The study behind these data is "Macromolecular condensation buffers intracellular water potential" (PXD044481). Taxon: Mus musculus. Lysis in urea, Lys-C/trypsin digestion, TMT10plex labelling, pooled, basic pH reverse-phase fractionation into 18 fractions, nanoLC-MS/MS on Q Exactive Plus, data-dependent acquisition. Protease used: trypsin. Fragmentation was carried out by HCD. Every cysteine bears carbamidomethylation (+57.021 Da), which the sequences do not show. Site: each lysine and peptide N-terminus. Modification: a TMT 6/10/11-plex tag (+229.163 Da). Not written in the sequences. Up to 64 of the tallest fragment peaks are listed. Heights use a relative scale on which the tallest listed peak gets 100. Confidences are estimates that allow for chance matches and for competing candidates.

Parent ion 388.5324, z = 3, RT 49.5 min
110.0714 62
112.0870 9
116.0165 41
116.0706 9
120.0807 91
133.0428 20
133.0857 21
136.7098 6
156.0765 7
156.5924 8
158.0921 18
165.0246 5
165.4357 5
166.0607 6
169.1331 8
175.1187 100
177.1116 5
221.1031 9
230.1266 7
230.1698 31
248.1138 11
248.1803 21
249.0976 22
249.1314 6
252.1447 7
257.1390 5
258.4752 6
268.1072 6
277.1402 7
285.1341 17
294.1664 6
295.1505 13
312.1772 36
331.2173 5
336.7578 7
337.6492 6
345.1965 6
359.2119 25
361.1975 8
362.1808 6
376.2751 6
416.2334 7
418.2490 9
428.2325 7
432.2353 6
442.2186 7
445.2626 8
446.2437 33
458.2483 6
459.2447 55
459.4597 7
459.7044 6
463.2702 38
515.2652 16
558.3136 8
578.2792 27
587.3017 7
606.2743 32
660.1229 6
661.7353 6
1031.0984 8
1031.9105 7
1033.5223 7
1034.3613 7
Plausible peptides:
1) ESCVFHR (99%)
Elemental formula: C47[13C]4H79N14[15N]O14S | Precursor mass error: -0.2 ppm | Intensity explained: 62% | Backbone bonds with an ion: 6 of 6 | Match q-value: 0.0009 | Observed mass: 1162.575 Da
Labelled peaks: y1 at 175.12 | y2 at 312.18 | y2^2+ at 156.59 | y3 at 459.24 | y3^2+ at 230.13 | y4 at 558.31 | b1 at 359.21 | b2 at 446.24 | b3 at 606.27 | y1-NH3 at 158.09 | y2-H2O at 294.17 | y2-NH3 at 295.15 | y3-NH3 at 442.22 | b2-H2O at 428.23 | a1 at 331.22 | a2 at 418.25 | a3 at 578.28 | int(FH-CO) at 257.14 | int(FH) at 285.13 | H immonium at 110.07 | R-NH3 immonium at 112.09 | F immonium at 120.08 | C(cam) immonium at 133.04 | whole tag at 230.17